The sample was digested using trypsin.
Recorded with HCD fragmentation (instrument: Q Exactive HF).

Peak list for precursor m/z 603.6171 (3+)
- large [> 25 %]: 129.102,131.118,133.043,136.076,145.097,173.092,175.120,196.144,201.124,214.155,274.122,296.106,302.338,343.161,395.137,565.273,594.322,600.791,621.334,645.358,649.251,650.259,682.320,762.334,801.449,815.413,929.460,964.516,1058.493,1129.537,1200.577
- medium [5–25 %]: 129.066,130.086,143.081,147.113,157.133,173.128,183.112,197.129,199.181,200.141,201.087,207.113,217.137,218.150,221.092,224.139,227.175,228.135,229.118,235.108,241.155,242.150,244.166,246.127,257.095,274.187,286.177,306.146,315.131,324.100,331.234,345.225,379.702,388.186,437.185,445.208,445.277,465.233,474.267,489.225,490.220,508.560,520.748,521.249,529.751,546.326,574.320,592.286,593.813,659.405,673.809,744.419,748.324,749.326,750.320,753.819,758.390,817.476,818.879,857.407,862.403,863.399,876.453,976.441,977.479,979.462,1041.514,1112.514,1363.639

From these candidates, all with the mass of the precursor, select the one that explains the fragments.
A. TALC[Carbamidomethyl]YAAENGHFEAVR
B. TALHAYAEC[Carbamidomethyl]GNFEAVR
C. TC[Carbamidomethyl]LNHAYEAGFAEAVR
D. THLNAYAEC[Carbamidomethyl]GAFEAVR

Choice A (TALC[Carbamidomethyl]YAAENGHFEAVR). Number of matched b and y ions: 22 for A, 10 for B, 5 for C and 5 for D.

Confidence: 0.99
Ion assignments: 133.043 -> immonium C(cam), 136.076 -> immonium Y, 145.097 -> a2, 173.092 -> b2, 175.120 -> y1, 274.187 -> y2, 286.177 -> b3, 306.146 -> internal YAA, 315.131 -> internal AEN, 345.225 -> y3, 379.702 -> y6²⁺, 395.137 -> internal C[Carbamidomethyl]YA, 437.185 -> internal LC[Carbamidomethyl]Y, 465.233 -> y8²⁺, 474.267 -> y4, 508.560 -> y13³⁺, 520.748 -> y9-H2O²⁺, 521.249 -> y9-H2O²⁺ iso1, 529.751 -> y9²⁺, 565.273 -> y10²⁺, 600.791 -> y11²⁺, 621.334 -> y5, 673.809 -> y12-NH3²⁺, 682.320 -> y12²⁺, 753.819 -> y13-NH3²⁺, 758.390 -> y6, 762.334 -> y13²⁺, 815.413 -> y7, 818.879 -> y14²⁺, 929.460 -> y8, 1058.493 -> y9, 1112.514 -> y10-NH3, 1129.537 -> y10, 1200.577 -> y11, 1363.639 -> y12
Further peaks fit a co-eluting peptide: DLNLVC[Carbamidomethyl]GPC[Carbamidomethyl]R, charge 2, m/z 602.28; its peaks: 229.118 -> b2, 343.161 -> b3, 489.225 -> y4, 649.251 -> y5, 748.324 -> y6